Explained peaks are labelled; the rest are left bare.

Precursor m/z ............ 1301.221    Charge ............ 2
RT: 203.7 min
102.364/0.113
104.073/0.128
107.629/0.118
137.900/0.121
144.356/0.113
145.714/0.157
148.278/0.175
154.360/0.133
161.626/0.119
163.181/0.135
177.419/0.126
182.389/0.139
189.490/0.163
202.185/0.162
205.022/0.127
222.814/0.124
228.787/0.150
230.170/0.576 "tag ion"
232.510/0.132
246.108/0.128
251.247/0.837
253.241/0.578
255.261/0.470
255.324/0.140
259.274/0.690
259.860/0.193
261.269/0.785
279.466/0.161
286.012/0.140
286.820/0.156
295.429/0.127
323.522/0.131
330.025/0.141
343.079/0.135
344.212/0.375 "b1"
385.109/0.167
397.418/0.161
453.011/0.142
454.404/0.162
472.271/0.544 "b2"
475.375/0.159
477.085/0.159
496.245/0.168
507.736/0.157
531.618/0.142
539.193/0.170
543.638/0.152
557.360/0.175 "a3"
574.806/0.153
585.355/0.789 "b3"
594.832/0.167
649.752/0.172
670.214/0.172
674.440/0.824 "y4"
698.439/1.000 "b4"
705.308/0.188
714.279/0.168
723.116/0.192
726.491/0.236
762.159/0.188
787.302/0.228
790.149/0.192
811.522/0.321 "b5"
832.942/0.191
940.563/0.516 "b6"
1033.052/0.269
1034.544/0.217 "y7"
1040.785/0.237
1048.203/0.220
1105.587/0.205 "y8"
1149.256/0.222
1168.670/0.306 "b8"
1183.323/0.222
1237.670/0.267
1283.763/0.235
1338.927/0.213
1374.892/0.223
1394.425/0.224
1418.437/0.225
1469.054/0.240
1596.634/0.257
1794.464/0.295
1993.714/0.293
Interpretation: [TMT6plex]-NQLIIEIDSLQAMNDGLQK[TMT6plex]
Estimated probability: 99%
Share of listed intensity explained: 28%
Order not fixed by the main ion series: I7-D8, S9-Q11, M13-D15, G16-K19

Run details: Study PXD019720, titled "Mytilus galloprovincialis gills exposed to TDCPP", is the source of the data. Organism: Mytilus galloprovincialis. Experimental condition: run type: fraction series; material: gills; mixed conditions: control, solvent control (acetone) and TDCPP 10 µg/L at 7 and 28 days; extract: high pH reversed-phase peptide fraction; fraction: fraction 5. Peptides were generated by digestion with trypsin. Spectra were acquired on LTQ Orbitrap Elite.